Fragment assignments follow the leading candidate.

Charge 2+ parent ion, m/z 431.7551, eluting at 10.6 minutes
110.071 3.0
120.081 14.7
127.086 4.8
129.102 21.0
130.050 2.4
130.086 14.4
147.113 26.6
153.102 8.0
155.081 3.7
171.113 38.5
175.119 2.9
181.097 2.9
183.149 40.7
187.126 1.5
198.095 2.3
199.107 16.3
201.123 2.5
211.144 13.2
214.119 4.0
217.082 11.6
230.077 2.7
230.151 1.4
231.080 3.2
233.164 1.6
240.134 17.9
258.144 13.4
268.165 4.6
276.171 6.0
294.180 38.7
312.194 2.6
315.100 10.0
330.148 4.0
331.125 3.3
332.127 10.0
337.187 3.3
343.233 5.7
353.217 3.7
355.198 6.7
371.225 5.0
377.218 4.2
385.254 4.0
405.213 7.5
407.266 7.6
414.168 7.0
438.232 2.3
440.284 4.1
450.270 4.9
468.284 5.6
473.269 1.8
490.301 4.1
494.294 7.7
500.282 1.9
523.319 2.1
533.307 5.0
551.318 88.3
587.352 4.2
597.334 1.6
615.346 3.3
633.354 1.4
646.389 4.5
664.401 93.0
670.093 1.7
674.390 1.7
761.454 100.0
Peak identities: [(120.081, "immonium F"), (129.102, "y(1)-H2O"), (130.086, "y(1)-NH3"), (147.113, "y(1)"), (171.113, "a(2)"), (181.097, "b(2)-H2O"), (183.149, "int. PL-CO"), (199.107, "b(2)"), (201.123, "int. SL"), (211.144, "int. PL"), (240.134, "int. LGS-H2O"), (258.144, "int. LGS"), (268.165, "int. PLG"), (276.171, "y(2)-H2O"), (294.180, "y(2)"), (312.194, "b(3)"), (355.198, "int. PLGS"), (371.225, "int. LGSL"), (405.213, "int. GSLF"), (407.266, "y(3)"), (438.232, "b(5)-H2O"), (468.284, "int. PLGSL"), (494.294, "y(4)"), (533.307, "y(5)-H2O"), (551.318, "y(5)"), (615.346, "int. PLGSLF"), (646.389, "y(6)-H2O"), (664.401, "y(6)"), (761.454, "y(7)")]
Ranking:
* TPLGSLFK 99%
Modified residues: none
Elemental formula: C41H67N9O11
Theoretical neutral mass: 861.4960 Da
Mass error: -0.4 ppm
Explained intensity: 82%
Backbone bonds with an ion: 7 of 7
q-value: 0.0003
Precursor neutral mass: 861.496 Da
Residues the ladder does not order: none

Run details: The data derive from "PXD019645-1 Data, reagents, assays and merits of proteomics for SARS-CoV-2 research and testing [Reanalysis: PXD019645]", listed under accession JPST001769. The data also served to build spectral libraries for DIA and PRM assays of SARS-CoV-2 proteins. The protein sample was treated with trypsin for digestion. The mass spectrometer used for acquisition was Orbitrap Fusion Lumos.